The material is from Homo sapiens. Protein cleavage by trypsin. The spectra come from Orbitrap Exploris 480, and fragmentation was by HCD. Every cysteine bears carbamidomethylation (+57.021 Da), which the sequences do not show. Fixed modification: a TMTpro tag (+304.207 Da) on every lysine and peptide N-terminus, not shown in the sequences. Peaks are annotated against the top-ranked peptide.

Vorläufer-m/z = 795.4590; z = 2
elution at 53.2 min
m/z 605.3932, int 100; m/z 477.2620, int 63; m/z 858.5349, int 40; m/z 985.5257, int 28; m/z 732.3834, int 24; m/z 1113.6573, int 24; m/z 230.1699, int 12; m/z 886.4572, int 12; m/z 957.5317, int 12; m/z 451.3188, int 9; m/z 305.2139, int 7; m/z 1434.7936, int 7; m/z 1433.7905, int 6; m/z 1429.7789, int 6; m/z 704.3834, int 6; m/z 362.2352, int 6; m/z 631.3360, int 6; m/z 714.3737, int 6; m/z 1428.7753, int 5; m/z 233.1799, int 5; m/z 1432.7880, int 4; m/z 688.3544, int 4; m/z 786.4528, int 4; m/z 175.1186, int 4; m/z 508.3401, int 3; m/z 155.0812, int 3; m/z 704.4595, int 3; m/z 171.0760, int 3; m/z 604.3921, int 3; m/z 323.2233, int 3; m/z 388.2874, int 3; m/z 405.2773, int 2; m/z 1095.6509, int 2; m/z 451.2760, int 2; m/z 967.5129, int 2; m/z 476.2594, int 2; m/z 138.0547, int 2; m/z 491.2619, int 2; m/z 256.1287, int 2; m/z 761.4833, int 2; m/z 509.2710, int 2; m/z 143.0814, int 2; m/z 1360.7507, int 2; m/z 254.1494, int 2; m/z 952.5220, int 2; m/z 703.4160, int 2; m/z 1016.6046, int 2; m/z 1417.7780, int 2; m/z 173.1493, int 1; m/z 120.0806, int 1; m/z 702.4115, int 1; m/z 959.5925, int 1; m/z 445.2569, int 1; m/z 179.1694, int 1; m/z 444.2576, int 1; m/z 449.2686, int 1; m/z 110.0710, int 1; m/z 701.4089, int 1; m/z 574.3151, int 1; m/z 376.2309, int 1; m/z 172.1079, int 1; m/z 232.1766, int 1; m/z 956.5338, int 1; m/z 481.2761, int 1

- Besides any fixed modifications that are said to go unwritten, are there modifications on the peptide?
  No modification to report.

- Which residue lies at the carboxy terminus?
  Lysine (K)

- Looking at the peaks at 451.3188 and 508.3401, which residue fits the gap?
  The gap amounts to 57.0213; the matching residue is glycine (G) at residue mass 57.0215.

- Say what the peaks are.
  451.3188 = y1 +K; 508.3401 = y2 +G; 605.3932 = y3 +P; 704.4595 = y4 +V; 761.4833 = y5 +G; 858.5349 = y6 +P; 1016.6046 = y8 +GT; 1113.6573 = y9 +P; 362.2352 = b1 +G; 477.2620 = b2 +D; 574.3151 = b3 +P; 631.3360 = b4 +G; 732.3834 = b5 +T; 886.4572 = b7 +PG; 985.5257 = b8 +V; 1095.6509 = y9-18; 714.3737 = b5-18; 967.5129 = b8-18; 449.2686 = a2; 704.3834 = a5; 957.5317 = a8; 786.4528 = precursor-18^2+; 155.0812 = int PG; 254.1494 = int PGV; 256.1287 = int PGT; 509.2710 = int PGTPGV; 305.2139 = intact tag

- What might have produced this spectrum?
  GDPGTPGVPGK
Match confidence: near certain, 99%
Also possible: none in contention

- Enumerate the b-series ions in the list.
  b1, b2, b3, b4, b5, b7 and b8.

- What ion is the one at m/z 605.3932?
  m/z 605.3932 is labelled y3, which refers to the last 3 residues (PGK), charge 1+.

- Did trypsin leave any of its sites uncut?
  Zero missed sites.